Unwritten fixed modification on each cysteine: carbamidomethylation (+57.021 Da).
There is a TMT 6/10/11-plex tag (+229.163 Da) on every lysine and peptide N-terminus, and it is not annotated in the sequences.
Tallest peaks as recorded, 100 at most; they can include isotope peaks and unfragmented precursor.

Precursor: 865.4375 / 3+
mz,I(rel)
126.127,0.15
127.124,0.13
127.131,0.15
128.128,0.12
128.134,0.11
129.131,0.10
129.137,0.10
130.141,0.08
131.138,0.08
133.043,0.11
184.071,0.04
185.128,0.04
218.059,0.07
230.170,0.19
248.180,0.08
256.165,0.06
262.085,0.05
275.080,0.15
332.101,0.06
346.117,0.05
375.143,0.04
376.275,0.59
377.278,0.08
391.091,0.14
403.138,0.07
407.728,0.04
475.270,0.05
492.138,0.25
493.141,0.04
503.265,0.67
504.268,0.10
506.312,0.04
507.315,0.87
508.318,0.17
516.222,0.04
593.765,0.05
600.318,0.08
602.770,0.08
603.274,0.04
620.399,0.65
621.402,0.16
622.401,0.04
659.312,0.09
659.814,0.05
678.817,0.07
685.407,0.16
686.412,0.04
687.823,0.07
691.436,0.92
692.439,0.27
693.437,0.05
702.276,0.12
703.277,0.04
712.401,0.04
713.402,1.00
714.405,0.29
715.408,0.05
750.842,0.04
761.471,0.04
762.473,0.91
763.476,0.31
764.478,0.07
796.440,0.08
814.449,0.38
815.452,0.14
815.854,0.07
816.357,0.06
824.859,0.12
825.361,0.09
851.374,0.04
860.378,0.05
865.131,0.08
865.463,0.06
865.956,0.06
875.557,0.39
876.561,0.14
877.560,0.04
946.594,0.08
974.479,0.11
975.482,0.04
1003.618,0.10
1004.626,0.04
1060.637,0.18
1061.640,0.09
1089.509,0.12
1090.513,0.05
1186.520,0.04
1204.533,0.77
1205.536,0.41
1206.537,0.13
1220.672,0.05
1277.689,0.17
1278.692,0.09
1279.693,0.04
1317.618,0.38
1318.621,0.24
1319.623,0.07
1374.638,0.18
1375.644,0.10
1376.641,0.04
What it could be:
1. SGEPITCDDIGCGGALAALMK (99%)
Mods: only the fixed ones
Formula: C103[13C]8H186N26[15N]2O36S3
Calculated mass: 2593.2956 Da
Precursor mass error: -1.9 ppm
Bond coverage: 18 of 20
Matched peaks: 376.28 y1, 507.32 y2, 620.40 y3, 691.44 y4, 762.47 y5, 875.56 y6, 946.59 y7, 1003.62 y8, 1060.64 y9, 1220.67 y10, 1277.69 y11, 503.27 b3, 600.32 b4, 713.40 b5, 814.45 b6, 974.48 b7, 1089.51 b8, 1204.53 b9, 1317.62 b10, 1374.64 b11, 796.44 b6-H2O, 1186.52 b9-H2O, 475.27 a3, 685.41 a5, 185.13 int. AL, 218.06 int. GC, 256.17 int. ALA, 262.09 int. TC, 275.08 int. GCG, 332.10 int. GCGG, 346.12 int. CGGA, 391.09 int. CDD, 492.14 int. TCDD, 702.28 int. PITCDD, 133.04 imm(C(cam)), 230.17 intact tag, 126.13 reporter, 127.12 reporter, 127.13 reporter, 128.13 reporter, 128.13 reporter, 129.13 reporter, 129.14 reporter, 130.14 reporter, 131.14 reporter, 377.28 y1 13C, 493.14 int. TCDD 13C, 504.27 b3 13C, 508.32 y2 13C, 621.40 y3 13C, 622.40 y3 13C2, 686.41 a5 13C, 692.44 y4 13C, 693.44 y4 13C2, 703.28 int. PITCDD 13C, 714.41 b5 13C, 715.41 b5 13C2, 763.48 y5 13C, 764.48 y5 13C2, 815.45 b6 13C, 876.56 y6 13C, 877.56 y6 13C2, 975.48 b7 13C, 1004.63 y8 13C, 1061.64 y9 13C, 1090.51 b8 13C, 1205.54 b9 13C, 1206.54 b9 13C2, 1278.69 y11 13C, 1279.69 y11 13C2, 1318.62 b10 13C, 1319.62 b10 13C2, 1375.64 b11 13C, 1376.64 b11 13C2

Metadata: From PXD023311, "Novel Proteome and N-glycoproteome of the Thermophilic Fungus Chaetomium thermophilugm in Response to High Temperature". The sample is from Thermochaetoides thermophila. Experimental condition: strain: CGMCC 3.17990; material: mycelium; medium: CCM medium; time: 3 days growth; temperature: 30, 50 and 55 °C mixed in one TMT set; fraction: 18. Digested with trypsin. Which instrument and fragmentation? Q Exactive Plus and HCD.